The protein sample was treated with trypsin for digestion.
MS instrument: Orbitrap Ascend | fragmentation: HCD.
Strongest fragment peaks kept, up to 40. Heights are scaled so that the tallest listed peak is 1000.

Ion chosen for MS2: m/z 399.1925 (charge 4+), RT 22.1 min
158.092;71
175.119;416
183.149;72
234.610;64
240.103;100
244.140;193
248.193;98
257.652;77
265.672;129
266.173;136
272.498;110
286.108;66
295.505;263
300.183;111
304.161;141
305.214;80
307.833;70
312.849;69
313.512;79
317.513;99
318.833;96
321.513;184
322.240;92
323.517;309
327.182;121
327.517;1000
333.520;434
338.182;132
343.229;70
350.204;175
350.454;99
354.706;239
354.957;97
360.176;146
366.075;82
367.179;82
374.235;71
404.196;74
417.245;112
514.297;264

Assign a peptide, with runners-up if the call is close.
{"(tmtpro)-ERS(ph)RS(ph)PIER": 0.98}

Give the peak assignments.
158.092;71 y1-NH3
175.119;416 y1
183.149;72 ?
234.610;64 ?
240.103;100 ?
244.140;193 ?
248.193;98 ?
257.652;77 y4(2+)
265.672;129 ?
266.173;136 ?
272.498;110 ?
286.108;66 ?
295.505;263 ?
300.183;111 ?
304.161;141 y2
305.214;80 tag ion
307.833;70 ?
312.849;69 ?
313.512;79 ?
317.513;99 ?
318.833;96 ?
321.513;184 ?
322.240;92 ?
323.517;309 ?
327.182;121 ?
327.517;1000 ?
333.520;434 ?
338.182;132 ?
343.229;70 ?
350.204;175 ?
350.454;99 ?
354.706;239 ?
354.957;97 ?
360.176;146 ?
366.075;82 ?
367.179;82 ?
374.235;71 ?
404.196;74 ?
417.245;112 y3
514.297;264 y4

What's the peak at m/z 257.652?
Ion: y4(2+). m/z: 257.652. Corresponds to the last 4 residues (PIER), charge 2+.

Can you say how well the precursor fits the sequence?
The theoretical value, m/z 399.1922, yields a relative error of +0.7 ppm.

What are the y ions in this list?
y1, y2, y3 and y4.

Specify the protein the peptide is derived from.
Transcription cofactor vestigial-like protein 4 (VGLL4, Q14135), residues 99 to 107.